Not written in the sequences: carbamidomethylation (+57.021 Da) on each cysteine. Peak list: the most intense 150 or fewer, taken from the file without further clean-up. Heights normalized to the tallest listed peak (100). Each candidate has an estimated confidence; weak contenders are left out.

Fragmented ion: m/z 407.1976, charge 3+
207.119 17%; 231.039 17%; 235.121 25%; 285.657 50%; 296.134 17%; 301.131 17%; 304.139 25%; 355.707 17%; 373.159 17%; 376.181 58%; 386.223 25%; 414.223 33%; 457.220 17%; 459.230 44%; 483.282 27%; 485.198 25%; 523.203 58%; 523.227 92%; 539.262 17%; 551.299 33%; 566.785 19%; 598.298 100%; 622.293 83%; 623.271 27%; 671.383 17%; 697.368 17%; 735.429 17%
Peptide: SPHYIVM(ox)NDK
Confidence: 90%
Chemical formula: C53H82N14O17S; Precursor mass error: +0.5 ppm; Bond coverage: 4 of 9; Organism: Escherichia coli; Order taken from the database: P2-I5, N8-K10
What each peak is: 235.121 [internal-PH], 301.131 [internal-HY], 304.139 [b3-H2O], 376.181 [y3], 523.227 [y4], 566.785 [y9²⁺], 598.298 [b5], 622.293 [y5], 697.368 [b6]

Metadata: Material from Escherichia coli was analysed. The sample: extract: phosphopeptide enrichment. Proteolytic enzyme: trypsin. Instrument used: TripleTOF 5600.